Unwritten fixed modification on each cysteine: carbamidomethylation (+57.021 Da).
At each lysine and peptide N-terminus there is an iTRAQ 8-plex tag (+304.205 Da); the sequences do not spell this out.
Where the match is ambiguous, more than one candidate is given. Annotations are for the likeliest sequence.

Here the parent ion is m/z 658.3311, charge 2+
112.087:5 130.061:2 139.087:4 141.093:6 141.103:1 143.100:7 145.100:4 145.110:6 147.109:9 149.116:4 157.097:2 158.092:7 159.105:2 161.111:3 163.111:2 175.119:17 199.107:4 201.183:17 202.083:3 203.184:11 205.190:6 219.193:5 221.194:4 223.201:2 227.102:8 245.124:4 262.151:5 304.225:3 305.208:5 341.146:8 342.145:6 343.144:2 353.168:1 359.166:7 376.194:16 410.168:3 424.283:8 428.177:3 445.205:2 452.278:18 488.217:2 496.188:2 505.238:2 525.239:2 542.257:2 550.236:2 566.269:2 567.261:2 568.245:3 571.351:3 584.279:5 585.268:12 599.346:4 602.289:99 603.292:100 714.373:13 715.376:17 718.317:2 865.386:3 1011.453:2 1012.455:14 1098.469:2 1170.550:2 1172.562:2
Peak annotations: y1+ +R at 175.119, y2+ +S at 262.151, y3+ +N at 376.194, y4+ +E at 505.238, y5+ +P at 602.289, y6++ +D at 359.166, b1+ +F at 452.278, b2+ +F at 599.346, b3+ +D at 714.373, y1-NH3+ at 158.092, y2-NH3+ at 245.124, y4-NH3+ at 488.217, y5-H2O+ at 584.279, y5-NH3+ at 585.268, a1+ at 424.283, a2+ at 571.351, PE-CO internal at 199.107, NS internal at 202.083, PE internal at 227.102, PEN internal at 341.146, PENS internal at 428.177, imm R-NH3 at 112.087
Best candidate: FFDPENSR
How sure: 0.99
Not ruled out: -
Precursor mass error: -2.6 ppm | Intensity explained: 47% | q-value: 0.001 | From protein: Putative peptidase PatA homolog (MAE_00640, B0JFJ9) | Species: Microcystis aeruginosa | Neutral mass: 1314.648 Da | Residues the ladder does not order: none

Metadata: Sample from Microcystis aeruginosa. Sample details: strain: FACHB-905; material: cells; medium: BG-11 with varied phosphorus; time: 7 days; mixed conditions: phosphorus 5.4 mg/L (2 replicates), 0.054 mg/L (3 replicates), 0 mg/L (3 replicates); fraction: SCX fraction 6. Protein digestion was performed with trypsin. The spectra come from Q Exactive HF, and fragmentation was by HCD.